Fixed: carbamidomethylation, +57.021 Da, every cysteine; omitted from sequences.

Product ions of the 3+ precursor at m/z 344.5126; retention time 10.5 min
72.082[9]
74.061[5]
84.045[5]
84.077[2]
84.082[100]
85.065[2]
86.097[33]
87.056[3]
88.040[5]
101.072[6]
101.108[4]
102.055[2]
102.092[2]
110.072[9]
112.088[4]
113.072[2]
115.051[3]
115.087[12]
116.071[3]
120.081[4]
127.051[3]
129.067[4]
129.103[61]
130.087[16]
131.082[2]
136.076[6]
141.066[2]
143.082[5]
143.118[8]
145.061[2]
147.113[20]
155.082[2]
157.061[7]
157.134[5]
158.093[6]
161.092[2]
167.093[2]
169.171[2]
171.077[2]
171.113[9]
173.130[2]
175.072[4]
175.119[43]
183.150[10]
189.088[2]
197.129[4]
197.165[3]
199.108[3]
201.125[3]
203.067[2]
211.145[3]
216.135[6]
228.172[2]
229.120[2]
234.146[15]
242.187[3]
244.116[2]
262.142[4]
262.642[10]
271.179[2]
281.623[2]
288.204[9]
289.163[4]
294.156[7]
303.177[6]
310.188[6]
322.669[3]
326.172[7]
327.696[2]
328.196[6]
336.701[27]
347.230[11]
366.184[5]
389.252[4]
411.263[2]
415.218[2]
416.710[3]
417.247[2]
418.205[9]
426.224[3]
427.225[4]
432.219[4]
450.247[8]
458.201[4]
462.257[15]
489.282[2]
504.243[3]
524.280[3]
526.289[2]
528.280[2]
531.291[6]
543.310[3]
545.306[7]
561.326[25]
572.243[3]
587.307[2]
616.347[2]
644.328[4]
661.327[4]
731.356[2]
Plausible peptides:
* GSRSLPDSGR [40%]
Peak identities:
mz,ion
86.097,L/I immonium
127.051,b2-H2O
145.061,b2
158.093,y1-NH3
175.119,y1
322.669,y6²⁺
366.184,y7²⁺
644.328,y6
731.356,y7

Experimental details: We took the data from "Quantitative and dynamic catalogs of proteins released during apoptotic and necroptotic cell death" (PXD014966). organism=Homo sapiens. Conditions of this sample: time: 1 h; method: label-free. Proteins were proteolysed with trypsin. Ions fragmented via HCD.